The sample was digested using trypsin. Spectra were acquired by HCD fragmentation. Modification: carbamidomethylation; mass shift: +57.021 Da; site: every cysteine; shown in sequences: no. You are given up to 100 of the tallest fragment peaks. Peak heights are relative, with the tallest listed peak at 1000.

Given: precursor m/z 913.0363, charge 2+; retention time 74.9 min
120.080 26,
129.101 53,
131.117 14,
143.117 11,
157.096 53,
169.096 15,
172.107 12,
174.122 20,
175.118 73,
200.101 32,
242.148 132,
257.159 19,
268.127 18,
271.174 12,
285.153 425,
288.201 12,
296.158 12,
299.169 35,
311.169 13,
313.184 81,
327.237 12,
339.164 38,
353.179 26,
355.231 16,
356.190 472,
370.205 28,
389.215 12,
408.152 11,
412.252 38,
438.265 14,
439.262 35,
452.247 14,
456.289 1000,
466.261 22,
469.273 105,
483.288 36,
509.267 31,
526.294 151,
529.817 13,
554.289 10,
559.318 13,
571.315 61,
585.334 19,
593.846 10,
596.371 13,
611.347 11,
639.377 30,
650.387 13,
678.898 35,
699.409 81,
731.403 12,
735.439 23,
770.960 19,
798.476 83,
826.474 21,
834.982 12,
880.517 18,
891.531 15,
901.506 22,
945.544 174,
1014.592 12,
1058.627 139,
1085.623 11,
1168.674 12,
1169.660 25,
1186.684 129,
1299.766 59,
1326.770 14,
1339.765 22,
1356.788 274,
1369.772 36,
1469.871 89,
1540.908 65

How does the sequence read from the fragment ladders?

The precursor m/z of 913.0363 at charge 2+ translates to a neutral mass of 1824.058 Da.

y series, read from the C-terminus, beginning at water plus a proton (19.018):
y1 175.118: +156.100 = R
y2 288.201: +113.083 = L/I
y4 456.289: +168.088 = possibly A + P (order not shown)
y5 571.315: +115.026 = D
y6 699.409: +128.094 = K
y7 798.476: +99.067 = V
y8 945.544: +147.068 = F
y9 1058.627: +113.083 = L/I
y10 1186.684: +128.057 = Q
y11 1299.766: +113.082 = L/I
y12 1356.788: +57.022 = G
y13 1469.871: +113.083 = L/I
y14 1540.908: +71.037 = A
Final y -> MH+: 284.16 = possibly Q + R (order not shown)

b series | from N-terminus | start H+ (1.007):
b? 157.096: +156.089 = possibly R, or G + V (order not shown)
b? 285.153: +128.057 = Q
b? 356.190: +71.037 = A
b? 469.273: +113.083 = L/I
b? 526.294: +57.021 = G
b? 639.377: +113.083 = L/I
b? 880.517: +241.140 = possibly L/I + Q (order not shown)
b? 1369.772: +489.255 = an unresolved gap

These singly charged ions give only part of the sequence: (156.089 Da)QALGLQLFVKD(168.088 Da)LR. Mass does not tell L from I, so L stands for either.

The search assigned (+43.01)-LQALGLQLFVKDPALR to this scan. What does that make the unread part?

(+43.01)-L weighs 156.090, for the gap of 156.089.
PA weighs 168.090, for the gap of 168.088.
The peptide's calculated mass is 1824.062 Da.

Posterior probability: 0.99
Ions assigned: 120.080 (immonium F), 129.101 (a1), 157.096 (b1), 169.096 (PA internal), 172.107 (QA-CO internal), 175.118 (y1), 200.101 (QA internal), 242.148 (LQ internal), 257.159 (a2), 268.127 (b2-NH3), 271.174 (y2-NH3), 285.153 (b2), 288.201 (y2), 299.169 (GLQ internal), 313.184 (QAL internal), 339.164 (b3-NH3), 355.231 (LQL internal), 356.190 (b3), 370.205 (QALG internal), 389.215 (QLF internal), 412.252 (LGLQ internal), 439.262 (y4-NH3), 452.247 (b4-NH3), 456.289 (y4), 469.273 (b4), 509.267 (b5-NH3), 526.294 (b5), 529.817 (y9++), 554.289 (y5-NH3), 571.315 (y5), 585.334 (y10-NH3++), 593.846 (y10++), 639.377 (b6), 650.387 (y11++), 678.898 (y12++), 699.409 (y6), 735.439 (y13++), 770.960 (y14++), 798.476 (y7), 826.474 (y15-NH3++), 834.982 (y15++), 880.517 (b8), 945.544 (y8), 1058.627 (y9), 1168.674 (y10-H2O), 1169.660 (y10-NH3), 1186.684 (y10), 1299.766 (y11), 1339.765 (y12-NH3), 1356.788 (y12), 1369.772 (b12), 1469.871 (y13), 1540.908 (y14)